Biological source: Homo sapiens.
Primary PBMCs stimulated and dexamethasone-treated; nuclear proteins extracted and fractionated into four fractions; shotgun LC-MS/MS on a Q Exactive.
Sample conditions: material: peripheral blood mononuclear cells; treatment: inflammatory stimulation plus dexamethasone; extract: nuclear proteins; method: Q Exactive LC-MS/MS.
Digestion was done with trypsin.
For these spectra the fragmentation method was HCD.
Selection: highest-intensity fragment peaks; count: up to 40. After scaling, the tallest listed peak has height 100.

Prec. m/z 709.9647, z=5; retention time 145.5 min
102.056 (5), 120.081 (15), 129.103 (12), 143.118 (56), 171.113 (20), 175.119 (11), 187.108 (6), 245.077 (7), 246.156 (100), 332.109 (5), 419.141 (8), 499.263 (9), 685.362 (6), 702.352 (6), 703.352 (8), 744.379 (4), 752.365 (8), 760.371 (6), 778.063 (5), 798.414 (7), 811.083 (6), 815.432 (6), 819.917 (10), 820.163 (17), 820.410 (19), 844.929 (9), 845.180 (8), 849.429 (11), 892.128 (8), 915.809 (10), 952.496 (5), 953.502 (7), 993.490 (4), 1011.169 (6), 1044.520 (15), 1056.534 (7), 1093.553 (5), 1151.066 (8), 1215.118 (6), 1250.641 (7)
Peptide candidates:
1) GLVSSDELAKDVTGAEALLERHQEHRTEIDAR, probability 90%
Mods: none
Precursor mass error: +0.0 ppm
Bond coverage: 11 of 31
Protein: Spectrin alpha chain, non-erythrocytic 1 (SPTAN1, Q13813)
Protein's organism: Homo sapiens
Neutral mass: 3544.787 Da
Order taken from the database: G1-L2, V3-E7, G14-E24, H25-D30
Matched peaks: imm. E (102.06) | a(2) (143.12) | b(2) (171.11) | y(1) (175.12) | internal-VS (187.11) | internal-DE (245.08) | y(2) (246.16) | internal-SDE (332.11) | internal-SSDE (419.14) | y(8)^2 (499.26) | y(19)^3 (744.38) | y(20)^3 (778.06) | y(21)^3 (811.08) | y(22)^3 (849.43) | y(23)^3 (892.13) | y(24)^3 (915.81) | y(25)^3 (953.50)